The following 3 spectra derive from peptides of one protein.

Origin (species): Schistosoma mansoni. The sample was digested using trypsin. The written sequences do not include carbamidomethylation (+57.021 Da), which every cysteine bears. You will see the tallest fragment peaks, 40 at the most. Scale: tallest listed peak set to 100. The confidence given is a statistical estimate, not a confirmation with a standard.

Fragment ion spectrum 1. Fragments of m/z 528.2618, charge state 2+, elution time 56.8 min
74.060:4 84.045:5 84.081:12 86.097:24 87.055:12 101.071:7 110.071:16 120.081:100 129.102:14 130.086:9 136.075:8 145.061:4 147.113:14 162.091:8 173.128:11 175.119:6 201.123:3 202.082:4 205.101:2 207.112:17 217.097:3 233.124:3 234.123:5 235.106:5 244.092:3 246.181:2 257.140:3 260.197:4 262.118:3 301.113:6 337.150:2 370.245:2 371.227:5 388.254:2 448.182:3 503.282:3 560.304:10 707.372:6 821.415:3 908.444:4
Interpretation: FSNFGDQIK
Reliability: 99%
Identified fragments: 84.045 = imm. Q-NH3, 84.081 = imm. K-NH3, 86.097 = imm. L/I, 87.055 = imm. N, 101.071 = imm. Q, 120.081 = imm. F, 129.102 = y1-H2O, 130.086 = y1-NH3, 147.113 = y1, 202.082 = int. SN, 207.112 = a2, 217.097 = b2-H2O, 234.123 = int. NF-CO, 235.106 = b2, 244.092 = int. DQ, 260.197 = y2, 262.118 = int. NF, 301.113 = int. GDQ, 370.245 = y3-H2O, 371.227 = y3-NH3, 388.254 = y3, 448.182 = int. FGDQ, 503.282 = y4, 560.304 = y5, 707.372 = y6, 821.415 = y7, 908.444 = y8

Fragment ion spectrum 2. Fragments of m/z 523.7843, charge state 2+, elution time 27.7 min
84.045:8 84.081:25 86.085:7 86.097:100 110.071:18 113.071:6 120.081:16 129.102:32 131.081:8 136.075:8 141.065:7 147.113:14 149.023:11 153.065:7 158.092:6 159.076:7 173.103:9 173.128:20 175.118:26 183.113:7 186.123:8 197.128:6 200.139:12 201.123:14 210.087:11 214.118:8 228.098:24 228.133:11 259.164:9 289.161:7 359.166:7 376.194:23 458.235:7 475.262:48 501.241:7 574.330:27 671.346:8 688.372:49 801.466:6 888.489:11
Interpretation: ASSLNVVSNR
Reliability: 99%
Identified fragments: 86.097 = imm. L/I, 131.081 = a2, 141.065 = b2-H2O, 158.092 = y1-NH3, 159.076 = b2, 173.128 = int. SL-CO, 175.118 = y1, 183.113 = int. SL-H2O, 186.123 = int. NV-CO, 200.139 = int. LN-CO, 201.123 = int. SL, 214.118 = int. NV, 228.098 = b3-H2O, 228.133 = int. LN, 289.161 = y2, 359.166 = y3-NH3, 376.194 = y3, 458.235 = y4-NH3, 475.262 = y4, 574.330 = y5, 671.346 = y6-NH3, 688.372 = y6, 888.489 = y8

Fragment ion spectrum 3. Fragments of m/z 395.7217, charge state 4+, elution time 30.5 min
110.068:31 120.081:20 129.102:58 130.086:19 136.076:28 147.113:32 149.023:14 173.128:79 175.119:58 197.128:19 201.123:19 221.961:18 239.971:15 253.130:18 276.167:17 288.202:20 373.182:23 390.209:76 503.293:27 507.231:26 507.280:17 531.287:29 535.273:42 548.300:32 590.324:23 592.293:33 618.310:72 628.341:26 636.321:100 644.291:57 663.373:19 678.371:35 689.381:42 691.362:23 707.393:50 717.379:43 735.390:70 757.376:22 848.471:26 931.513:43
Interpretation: SGRPHTVLTQINTR
Reliability: 99%
Identified fragments: 173.128 = int. TV-CO, 175.119 = y1, 201.123 = int. TV, 276.167 = y2, 373.182 = y3-NH3, 390.209 = y3, 503.293 = y4, 507.280 = a5, 535.273 = b5, 618.310 = b6-H2O, 636.321 = b6, 707.393 = a7, 717.379 = b7-H2O, 735.390 = b7, 848.471 = b8, 931.513 = b9-H2O

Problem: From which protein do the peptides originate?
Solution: Erythrocyte membrane protein, putative (A0A5K4F7L8).